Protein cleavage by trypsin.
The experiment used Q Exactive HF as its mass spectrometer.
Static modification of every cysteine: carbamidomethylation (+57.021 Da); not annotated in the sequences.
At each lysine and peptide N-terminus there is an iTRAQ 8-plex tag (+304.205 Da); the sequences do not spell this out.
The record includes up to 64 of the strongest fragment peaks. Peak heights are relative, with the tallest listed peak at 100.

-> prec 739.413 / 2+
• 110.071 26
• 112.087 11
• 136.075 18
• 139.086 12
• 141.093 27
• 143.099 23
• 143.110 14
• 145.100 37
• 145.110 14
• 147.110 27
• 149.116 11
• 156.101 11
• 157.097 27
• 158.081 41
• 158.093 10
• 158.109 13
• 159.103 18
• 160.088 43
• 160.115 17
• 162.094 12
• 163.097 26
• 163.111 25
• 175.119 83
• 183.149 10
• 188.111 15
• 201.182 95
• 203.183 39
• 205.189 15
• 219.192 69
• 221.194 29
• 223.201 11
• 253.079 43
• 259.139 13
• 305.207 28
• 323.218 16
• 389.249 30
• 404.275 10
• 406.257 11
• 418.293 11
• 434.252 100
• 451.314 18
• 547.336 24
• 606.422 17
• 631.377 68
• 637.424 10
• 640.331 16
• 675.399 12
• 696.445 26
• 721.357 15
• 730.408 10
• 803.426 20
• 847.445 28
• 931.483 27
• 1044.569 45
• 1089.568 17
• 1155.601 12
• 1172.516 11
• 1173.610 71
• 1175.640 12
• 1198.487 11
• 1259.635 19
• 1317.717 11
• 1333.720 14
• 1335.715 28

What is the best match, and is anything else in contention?
EIQGDLEITR (99%)

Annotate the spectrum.
175.12 y1 | 389.25 y3 | 631.38 y5 | 803.43 y7 | 931.48 y8 | 1044.57 y9 | 434.25 b1 | 547.34 b2 | 675.40 b3 | 847.45 b5 | 1089.57 b7 | 158.09 y1-NH3 | 259.14 y2-NH3 | 406.26 a1 | 730.41 precursor-H2O++ | 112.09 immonium R-NH3

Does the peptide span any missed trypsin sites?
There are none.

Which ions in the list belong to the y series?
y1, y3, y5, y7, y8 and y9.

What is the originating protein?
I-connectin (C7M84_016128, A0A423SNX9), residues 1482 to 1491 (shared; other genes: 1).

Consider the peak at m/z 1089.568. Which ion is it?
You are looking at b7 at m/z 1089.568, which corresponds to the first 7 residues (EIQGDLE), charge 1+.